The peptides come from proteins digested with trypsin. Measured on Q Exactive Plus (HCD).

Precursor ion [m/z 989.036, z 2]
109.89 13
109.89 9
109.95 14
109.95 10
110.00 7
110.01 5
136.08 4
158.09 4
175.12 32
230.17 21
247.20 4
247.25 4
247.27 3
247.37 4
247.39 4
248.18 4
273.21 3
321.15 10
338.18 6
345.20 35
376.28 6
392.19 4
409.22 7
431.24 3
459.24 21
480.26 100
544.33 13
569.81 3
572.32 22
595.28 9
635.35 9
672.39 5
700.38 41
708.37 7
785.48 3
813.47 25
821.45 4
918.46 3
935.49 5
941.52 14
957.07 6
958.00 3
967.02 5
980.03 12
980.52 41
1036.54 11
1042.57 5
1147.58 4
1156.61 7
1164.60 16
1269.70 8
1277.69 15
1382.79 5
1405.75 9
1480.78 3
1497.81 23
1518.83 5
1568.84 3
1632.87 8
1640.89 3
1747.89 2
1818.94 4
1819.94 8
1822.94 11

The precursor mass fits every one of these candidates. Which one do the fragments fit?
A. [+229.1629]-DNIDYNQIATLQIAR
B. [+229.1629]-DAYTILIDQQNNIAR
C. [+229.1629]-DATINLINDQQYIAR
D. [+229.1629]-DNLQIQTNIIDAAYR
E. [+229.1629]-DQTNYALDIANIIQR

D, namely [+229.1629]-DNLQIQTNIIDAAYR.

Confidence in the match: firm, 99%
Peak labels:
m/z 175.12: y1
m/z 338.18: y2
m/z 409.22: y3
m/z 480.26: y4
m/z 595.28: y5
m/z 708.37: y6
m/z 821.45: y7
m/z 935.49: y8
m/z 1036.54: y9
m/z 1164.60: y10
m/z 1277.69: y11
m/z 1405.75: y12
m/z 1518.83: y13
m/z 1632.87: y14
m/z 345.20: b1
m/z 459.24: b2
m/z 572.32: b3
m/z 700.38: b4
m/z 813.47: b5
m/z 941.52: b6
m/z 1042.57: b7
m/z 1156.61: b8
m/z 1269.70: b9
m/z 1382.79: b10
m/z 1497.81: b11
m/z 1568.84: b12
m/z 158.09: y1-NH3
m/z 321.15: y2-NH3
m/z 392.19: y3-NH3
m/z 918.46: y8-NH3
m/z 1147.58: y10-NH3
m/z 1480.78: b11-NH3
m/z 431.24: a2
m/z 544.33: a3
m/z 672.39: a4
m/z 785.48: a5
m/z 980.03: prec-H2O²⁺
m/z 980.52: prec-NH3²⁺
m/z 136.08: immonium Y
m/z 230.17: intact tag